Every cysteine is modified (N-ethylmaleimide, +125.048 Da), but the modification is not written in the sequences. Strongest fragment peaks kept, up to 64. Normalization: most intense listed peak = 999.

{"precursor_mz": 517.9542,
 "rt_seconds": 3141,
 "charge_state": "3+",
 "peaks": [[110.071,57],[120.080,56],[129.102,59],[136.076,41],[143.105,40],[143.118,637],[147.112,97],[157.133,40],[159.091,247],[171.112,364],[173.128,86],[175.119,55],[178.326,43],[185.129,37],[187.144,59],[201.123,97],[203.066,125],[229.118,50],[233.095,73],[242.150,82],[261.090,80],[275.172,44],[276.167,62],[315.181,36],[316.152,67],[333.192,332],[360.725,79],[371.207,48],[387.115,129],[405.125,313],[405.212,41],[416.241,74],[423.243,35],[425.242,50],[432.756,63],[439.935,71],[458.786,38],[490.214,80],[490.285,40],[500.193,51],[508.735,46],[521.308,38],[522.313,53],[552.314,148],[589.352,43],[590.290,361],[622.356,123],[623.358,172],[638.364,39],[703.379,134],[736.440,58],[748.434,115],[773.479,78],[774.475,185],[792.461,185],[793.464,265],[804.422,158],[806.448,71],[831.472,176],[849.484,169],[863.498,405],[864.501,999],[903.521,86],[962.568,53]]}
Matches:
* SLLHTPVTLANETR, 99%
PTMs: none; Chemical formula: C67H114N20O22; Error: -0.6 ppm; Matched intensity: 22%; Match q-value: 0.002; Peptide ends: one end was not made by the enzyme; Residues whose order the peaks leave open: S1-L2, L3-T5, P6-V7, A10-N11
Interpreted peaks: imm H 110.071 | a_2 173.128 | y_1 175.119 | b_2 201.123 | y_2 276.167 | y_3 405.212 | b_8-H2O++ 416.241 | b_8++ 425.242 | b_5 552.314 | y_5 590.290 | y_6 703.379 | b_7 748.434 | y_7 804.422 | b_8-H2O 831.472 | b_8 849.484 | b_9 962.568

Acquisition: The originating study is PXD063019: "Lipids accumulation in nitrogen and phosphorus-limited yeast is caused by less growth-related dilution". Species in the dataset: Yarrowia lipolytica and Rhodotorula toruloides. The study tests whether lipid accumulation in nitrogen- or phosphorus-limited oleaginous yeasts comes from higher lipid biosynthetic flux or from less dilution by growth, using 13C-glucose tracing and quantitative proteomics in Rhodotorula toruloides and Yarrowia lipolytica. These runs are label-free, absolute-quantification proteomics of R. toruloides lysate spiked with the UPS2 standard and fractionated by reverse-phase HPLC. The sample: strain: IFO0880; material: cells; method: label-free data-dependent acquisition, Orbitrap Fusion Lumos. The digestion used trypsin. Method used for fragmentation: HCD.